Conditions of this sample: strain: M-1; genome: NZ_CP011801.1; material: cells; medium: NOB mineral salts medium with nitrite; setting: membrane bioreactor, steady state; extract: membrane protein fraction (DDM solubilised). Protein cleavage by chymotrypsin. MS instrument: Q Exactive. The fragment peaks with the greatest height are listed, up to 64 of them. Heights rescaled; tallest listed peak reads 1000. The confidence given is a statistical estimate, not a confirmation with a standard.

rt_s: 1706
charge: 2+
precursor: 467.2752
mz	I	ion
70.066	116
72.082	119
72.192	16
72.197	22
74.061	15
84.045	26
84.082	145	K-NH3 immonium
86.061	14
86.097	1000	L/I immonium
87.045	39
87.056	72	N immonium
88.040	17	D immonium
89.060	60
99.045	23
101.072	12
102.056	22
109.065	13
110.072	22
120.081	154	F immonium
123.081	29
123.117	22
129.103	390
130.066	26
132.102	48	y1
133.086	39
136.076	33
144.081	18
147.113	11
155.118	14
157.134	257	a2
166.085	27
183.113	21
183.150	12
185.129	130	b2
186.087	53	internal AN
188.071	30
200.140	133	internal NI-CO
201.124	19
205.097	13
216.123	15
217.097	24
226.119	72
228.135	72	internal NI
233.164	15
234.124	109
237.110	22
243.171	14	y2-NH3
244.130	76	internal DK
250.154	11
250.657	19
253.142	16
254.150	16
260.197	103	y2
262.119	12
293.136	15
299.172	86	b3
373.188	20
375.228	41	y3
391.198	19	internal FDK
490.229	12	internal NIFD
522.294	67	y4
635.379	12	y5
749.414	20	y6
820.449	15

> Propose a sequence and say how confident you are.
1) LANIFDKL (99%)

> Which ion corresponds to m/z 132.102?
The peak at m/z 132.102 is assigned to y1, which represents the last residue (L), charge 1+.